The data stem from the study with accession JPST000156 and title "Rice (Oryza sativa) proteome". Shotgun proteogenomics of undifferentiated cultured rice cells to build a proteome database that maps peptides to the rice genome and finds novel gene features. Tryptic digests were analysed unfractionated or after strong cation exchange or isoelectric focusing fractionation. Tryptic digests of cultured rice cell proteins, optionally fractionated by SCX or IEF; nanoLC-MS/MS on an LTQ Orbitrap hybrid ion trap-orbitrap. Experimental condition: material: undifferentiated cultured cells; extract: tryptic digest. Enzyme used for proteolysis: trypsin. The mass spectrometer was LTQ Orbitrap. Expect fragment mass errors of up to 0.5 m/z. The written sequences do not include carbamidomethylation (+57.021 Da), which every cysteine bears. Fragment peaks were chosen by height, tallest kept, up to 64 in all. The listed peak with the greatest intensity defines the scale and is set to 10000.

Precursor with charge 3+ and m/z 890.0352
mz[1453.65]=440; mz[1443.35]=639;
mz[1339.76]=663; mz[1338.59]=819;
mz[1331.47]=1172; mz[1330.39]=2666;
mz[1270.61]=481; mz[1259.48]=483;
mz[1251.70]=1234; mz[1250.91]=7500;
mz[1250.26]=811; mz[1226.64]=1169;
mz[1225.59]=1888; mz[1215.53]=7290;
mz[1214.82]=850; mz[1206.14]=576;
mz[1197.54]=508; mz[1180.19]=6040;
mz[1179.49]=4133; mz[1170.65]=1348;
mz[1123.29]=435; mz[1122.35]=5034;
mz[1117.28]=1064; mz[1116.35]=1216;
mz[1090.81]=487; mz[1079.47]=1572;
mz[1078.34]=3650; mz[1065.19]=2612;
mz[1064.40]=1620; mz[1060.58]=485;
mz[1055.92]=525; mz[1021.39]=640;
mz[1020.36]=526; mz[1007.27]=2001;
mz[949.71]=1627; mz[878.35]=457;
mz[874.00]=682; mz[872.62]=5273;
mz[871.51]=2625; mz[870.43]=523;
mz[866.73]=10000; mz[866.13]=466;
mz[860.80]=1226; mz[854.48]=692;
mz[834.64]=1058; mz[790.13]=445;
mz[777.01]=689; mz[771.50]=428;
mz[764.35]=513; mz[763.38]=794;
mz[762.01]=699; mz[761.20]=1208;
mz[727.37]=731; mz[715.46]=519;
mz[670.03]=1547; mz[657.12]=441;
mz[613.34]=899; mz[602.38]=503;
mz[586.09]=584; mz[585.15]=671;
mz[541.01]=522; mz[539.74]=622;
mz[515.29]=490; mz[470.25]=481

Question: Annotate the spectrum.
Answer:
866.73,y23³⁺
1250.91,y22²⁺
1122.35,y19²⁺
1179.49,y20²⁺
1078.34,y9
1330.39,b13
1007.27,y17²⁺
1225.59,y10
949.71,y16²⁺
1064.40,y18²⁺
1079.47,y9+i
670.03,y11²⁺
1170.65,y20-H2O²⁺
1116.35,b11
1331.47,b13+i
1226.64,y10+i
1117.28,b11+i
834.64,y14²⁺
613.34,y10²⁺
1214.82,y21²⁺
1338.59,y11
763.38,y6
727.37,y12²⁺
777.01,y13²⁺
1339.76,y11+i
1021.39,y8
1443.35,b14
539.74,y9²⁺
515.29,y4-H2O
1453.65,y12

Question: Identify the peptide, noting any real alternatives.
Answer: APAADDDDDDDVDLFGEETEEEKK [99%]